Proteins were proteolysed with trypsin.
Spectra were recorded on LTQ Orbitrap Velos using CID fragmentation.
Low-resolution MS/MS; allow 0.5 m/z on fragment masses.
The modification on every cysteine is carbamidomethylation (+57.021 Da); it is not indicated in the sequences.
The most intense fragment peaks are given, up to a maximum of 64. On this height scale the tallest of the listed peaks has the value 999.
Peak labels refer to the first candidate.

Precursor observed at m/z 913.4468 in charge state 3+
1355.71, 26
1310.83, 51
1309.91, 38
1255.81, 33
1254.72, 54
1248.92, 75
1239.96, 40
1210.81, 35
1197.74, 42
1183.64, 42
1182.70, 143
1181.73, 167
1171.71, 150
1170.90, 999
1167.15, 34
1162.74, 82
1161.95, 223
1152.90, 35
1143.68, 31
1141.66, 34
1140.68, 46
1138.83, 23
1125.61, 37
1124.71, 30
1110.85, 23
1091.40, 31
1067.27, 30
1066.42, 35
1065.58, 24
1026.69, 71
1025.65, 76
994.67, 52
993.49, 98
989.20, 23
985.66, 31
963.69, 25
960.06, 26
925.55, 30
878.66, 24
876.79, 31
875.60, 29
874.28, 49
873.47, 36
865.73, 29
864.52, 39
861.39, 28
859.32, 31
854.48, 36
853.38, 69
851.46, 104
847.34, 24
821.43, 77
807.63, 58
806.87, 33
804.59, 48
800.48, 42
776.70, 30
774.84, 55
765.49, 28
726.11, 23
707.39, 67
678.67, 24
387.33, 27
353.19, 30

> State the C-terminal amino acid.
The residue is tyrosine (Y).

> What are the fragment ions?
707.39 -> y6 | 821.43 -> y7 | 993.49 -> y9 | 994.67 -> y9 isotope | 1065.58 -> y19++ | 1110.85 -> b21++ | 1140.68 -> y10 | 1141.66 -> y10 isotope | 1161.95 -> y21-H2O++ or y21-NH3++ | 1167.15 -> b22++ | 1170.90 -> y21++ | 1197.74 -> y11 | 1210.81 -> b23++ | 1248.92 -> y23++ | 1254.72 -> y12 | 1255.81 -> y12 isotope | 1355.71 -> y13

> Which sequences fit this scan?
{"ELGVPIVM(+15.99)HDYLTGGFTANTSLSHY": 0.98}